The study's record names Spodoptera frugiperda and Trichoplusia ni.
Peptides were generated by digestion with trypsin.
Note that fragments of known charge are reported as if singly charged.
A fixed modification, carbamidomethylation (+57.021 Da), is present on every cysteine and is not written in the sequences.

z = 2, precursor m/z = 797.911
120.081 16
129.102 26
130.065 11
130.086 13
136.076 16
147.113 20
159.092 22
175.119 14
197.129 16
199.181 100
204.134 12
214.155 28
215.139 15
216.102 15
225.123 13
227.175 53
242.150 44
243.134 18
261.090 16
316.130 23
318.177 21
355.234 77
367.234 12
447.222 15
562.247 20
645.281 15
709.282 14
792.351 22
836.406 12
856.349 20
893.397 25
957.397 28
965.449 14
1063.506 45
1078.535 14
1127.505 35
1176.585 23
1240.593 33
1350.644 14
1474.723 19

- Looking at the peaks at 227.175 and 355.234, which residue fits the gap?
  With a residue mass of 128.059, glutamine (Q) matches the gap of 128.059.

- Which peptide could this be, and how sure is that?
  IIQLGLTFM[Oxidation]DENGK (99%)

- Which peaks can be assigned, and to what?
  y1 at 147.11 | y2 at 204.13 | y3 at 318.18 | y4 at 447.22 | y5 at 562.25 | y6 at 709.28 | y7 at 856.35 | y8 at 957.40 | y10 at 1127.51 | y11 at 1240.59 | b2 at 227.18 | b3 at 355.23 | y1-H2O at 129.10 | y1-NH3 at 130.09 | y6-CH4SO at 645.28 | y7-CH4SO at 792.35 | y8-CH4SO at 893.40 | y10-CH4SO at 1063.51 | y11-CH4SO at 1176.59 | y12-H2O at 1350.64 | a2 at 199.18 | internal-LT-H2O at 197.13 | internal-IQ-CO at 214.16 | internal-LT at 215.14 | internal-IQ at 242.15 | immonium F at 120.08